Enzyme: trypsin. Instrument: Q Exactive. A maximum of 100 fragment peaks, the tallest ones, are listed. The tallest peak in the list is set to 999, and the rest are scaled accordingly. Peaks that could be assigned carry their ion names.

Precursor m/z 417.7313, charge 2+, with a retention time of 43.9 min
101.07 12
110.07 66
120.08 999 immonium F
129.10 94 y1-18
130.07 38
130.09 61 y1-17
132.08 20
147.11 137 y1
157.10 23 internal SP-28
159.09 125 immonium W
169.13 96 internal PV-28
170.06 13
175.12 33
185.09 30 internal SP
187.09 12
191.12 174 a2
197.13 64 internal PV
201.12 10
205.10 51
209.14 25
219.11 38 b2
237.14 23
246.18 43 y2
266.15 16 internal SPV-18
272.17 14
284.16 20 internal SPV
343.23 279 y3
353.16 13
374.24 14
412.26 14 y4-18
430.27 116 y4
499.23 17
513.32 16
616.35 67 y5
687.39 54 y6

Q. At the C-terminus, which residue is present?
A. Lysine (K)

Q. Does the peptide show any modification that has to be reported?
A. None.

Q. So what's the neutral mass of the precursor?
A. Result 833.448 Da; calc: (m/z − 1.00728) × 2.

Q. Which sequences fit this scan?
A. FAWSPVK
Confidence in the match: very strong

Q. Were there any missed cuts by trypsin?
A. None were missed.

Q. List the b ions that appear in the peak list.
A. b2.

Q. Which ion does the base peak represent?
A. For m/z 120.08, the assignment is immonium F: the immonium ion of phenylalanine.